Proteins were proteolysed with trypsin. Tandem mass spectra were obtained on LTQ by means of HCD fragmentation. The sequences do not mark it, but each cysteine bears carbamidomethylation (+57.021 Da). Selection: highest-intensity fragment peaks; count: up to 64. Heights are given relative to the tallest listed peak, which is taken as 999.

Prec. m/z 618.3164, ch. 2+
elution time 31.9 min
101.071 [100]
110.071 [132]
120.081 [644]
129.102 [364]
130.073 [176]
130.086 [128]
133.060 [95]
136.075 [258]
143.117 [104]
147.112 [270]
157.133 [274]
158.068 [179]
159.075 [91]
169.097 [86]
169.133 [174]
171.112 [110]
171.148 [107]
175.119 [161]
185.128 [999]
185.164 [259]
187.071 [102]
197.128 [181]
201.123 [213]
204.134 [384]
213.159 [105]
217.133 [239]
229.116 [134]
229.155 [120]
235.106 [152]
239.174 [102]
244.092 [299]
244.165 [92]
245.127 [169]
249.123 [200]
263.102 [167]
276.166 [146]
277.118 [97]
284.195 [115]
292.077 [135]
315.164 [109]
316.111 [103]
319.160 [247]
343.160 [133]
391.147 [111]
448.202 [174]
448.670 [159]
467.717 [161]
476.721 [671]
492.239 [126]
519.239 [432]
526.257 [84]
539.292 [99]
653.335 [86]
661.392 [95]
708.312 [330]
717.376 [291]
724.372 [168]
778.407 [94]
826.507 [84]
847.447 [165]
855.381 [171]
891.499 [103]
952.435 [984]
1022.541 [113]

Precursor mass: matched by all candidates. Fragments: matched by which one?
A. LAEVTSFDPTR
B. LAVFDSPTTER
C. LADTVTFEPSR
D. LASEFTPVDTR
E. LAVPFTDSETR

LAVPFTDSETR, listed as E. Matched b and y ions by option: 4 for A, 6 for B, 3 for C, 4 for D and 10 for E.

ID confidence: 0.99
Explained peaks: immonium F (120.081); a2 (157.133); y1 (175.119); b2 (185.128); y2 (276.166); b3 (284.195); y8-H2O^2 (467.717); y8^2 (476.721); y4 (492.239); y9^2 (526.257); y6 (708.312); y7 (855.381); y8 (952.435)